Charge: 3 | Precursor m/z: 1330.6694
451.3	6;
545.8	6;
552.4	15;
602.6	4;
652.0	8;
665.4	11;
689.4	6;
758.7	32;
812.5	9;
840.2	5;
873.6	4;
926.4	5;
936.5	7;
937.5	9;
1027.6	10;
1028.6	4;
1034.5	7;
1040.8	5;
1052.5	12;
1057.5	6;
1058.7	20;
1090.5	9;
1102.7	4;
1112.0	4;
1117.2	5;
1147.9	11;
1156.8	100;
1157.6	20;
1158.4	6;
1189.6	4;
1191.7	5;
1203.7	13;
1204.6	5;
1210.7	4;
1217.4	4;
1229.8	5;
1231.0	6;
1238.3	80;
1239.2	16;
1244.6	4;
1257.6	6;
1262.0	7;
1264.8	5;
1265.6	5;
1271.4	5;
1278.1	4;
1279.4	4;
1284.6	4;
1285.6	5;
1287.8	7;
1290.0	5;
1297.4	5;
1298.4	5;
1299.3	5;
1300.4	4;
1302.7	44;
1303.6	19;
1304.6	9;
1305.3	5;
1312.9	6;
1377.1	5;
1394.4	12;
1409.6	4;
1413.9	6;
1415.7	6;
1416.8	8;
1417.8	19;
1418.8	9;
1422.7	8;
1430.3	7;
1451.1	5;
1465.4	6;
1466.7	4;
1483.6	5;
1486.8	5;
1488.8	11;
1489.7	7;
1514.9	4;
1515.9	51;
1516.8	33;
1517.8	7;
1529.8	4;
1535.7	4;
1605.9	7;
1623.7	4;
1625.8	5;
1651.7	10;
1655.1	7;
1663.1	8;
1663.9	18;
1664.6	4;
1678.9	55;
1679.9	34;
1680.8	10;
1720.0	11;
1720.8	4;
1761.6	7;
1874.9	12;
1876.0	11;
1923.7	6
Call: [+304.2071]-GVEVTDNALVNVYPVGEDYYAC[+57.0215]TETNFITK[+304.2071] (confidence 0.99)
Modifications: a TMTpro tag on the N-terminus, carbamidomethylation on C22 and a TMTpro tag on K30; Chemical formula: C166[13C]14H275N37[15N]4O58S; Calculated mass: 3988.9901 Da; Cleavages seen: 16 of 29; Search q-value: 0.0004; Taxon: Homo sapiens; Neutral mass: 3988.986 Da; Order not shown by the fragments: G1-V4, T5-A8, P14-V15, G16-Y20, T23-E24, T25-N26
Peak labels:
- 1156.8: y7 or y17^2+
- 1238.3: y18^2+
- 1678.9: b13
- 1515.9: b12
- 1302.7: b10
- 1679.9: b13 isotope
- 1516.8: b12 isotope
- 758.7: b12^2+
- 1058.7: y15^2+
- 1303.6: b10 isotope
- 1417.8: y9
- 552.4: y2
- 1203.7: b9
- 1874.9: b15
- 1394.4: y21^2+
- 1720.0: b28^2+
- 1147.9: y17-18^2+
- 1488.8: y10
- 665.4: y3
- 1876.0: b15 isotope
- 1651.7: y11 or y26^2+
- 1027.6: y6
- 1090.5: b8
- 1418.8: y9 isotope
- 812.5: y4
- 1416.8: b11
- 1489.7: y10 isotope
- 1257.6: y8
- 689.4: b4
- 451.3: y1
- 1204.6: b9 isotope
- 1028.6: y6 isotope

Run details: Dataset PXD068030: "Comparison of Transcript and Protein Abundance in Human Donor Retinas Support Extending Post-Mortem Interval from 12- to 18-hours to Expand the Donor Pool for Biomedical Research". The sample originates from Homo sapiens. The study tested whether extending the post-mortem interval from 12 to 18 hours changes transcript and protein abundance in human donor retinas. Paired eyes from 7 donors were used: the right eye retina was preserved at 12 hours and the left eye at 18 hours. Proteins were measured by TMTpro 16-plex quantitative proteomics, with all samples in one multiplex split into high-pH fractions. Experimental condition: material: retina (macular punch inferior to fovea); mixed in multiplex: post-mortem interval 12 h and 18 h, 7 donors; fraction: high pH fraction 26% acetonitrile. The digesting enzyme was trypsin. Fragment spectra were generated by CID and measured on Orbitrap Eclipse. Fragment m/z values are accurate only to about 0.5.